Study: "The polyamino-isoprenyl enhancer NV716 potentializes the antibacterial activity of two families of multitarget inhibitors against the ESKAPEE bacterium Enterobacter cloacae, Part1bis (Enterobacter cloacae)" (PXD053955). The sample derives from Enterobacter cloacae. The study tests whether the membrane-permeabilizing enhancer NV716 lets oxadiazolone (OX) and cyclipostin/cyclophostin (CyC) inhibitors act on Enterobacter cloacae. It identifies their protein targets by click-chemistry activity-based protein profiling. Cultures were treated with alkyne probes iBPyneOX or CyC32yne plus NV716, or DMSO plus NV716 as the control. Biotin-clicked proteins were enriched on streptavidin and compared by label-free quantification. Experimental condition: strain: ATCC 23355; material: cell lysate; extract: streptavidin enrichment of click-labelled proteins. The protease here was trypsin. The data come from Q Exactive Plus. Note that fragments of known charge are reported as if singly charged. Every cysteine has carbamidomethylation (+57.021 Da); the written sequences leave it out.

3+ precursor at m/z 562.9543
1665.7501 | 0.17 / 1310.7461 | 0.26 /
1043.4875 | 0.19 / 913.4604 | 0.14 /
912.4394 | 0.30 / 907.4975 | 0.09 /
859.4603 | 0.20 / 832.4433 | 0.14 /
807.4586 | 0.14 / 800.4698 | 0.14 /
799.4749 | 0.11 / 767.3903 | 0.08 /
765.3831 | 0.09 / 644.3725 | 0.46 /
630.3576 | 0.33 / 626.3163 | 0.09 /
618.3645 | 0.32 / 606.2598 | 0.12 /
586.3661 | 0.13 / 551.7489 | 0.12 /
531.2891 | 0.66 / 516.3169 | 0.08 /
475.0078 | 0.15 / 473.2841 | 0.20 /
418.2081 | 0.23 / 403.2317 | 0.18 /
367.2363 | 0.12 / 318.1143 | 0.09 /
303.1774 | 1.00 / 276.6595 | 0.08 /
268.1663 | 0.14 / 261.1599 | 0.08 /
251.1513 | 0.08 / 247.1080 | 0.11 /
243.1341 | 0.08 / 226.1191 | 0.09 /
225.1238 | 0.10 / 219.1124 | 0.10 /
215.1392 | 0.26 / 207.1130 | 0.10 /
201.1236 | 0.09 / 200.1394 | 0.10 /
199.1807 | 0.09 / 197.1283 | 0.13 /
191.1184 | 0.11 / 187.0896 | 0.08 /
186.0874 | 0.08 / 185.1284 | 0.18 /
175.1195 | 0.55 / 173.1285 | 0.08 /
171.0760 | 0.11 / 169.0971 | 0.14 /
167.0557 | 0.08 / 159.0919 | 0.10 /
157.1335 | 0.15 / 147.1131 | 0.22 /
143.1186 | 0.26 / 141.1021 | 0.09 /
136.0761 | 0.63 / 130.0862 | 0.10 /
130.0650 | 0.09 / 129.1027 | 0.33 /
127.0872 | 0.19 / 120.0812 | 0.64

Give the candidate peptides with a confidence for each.
MMLHLTQGMIIDQR
Confidence: 0.99

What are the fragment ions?
| m/z | ion |
|---|---|
| 175.1195 | y1 |
| 303.1774 | y2 |
| 418.2081 | y3 |
| 531.2891 | y4 |
| 644.3725 | y5 |
| 832.4433 | y7 |
| 626.3163 | b5 |
| 912.4394 | b8 |
| 1043.4875 | b9 |

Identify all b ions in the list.
b5, b8 and b9.

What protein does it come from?
UvrABC system protein B (uvrB, A0A4Q2EBU2), residues 157 to 170; number of other genes with the same peptide: 1.

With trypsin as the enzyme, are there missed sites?
There are none.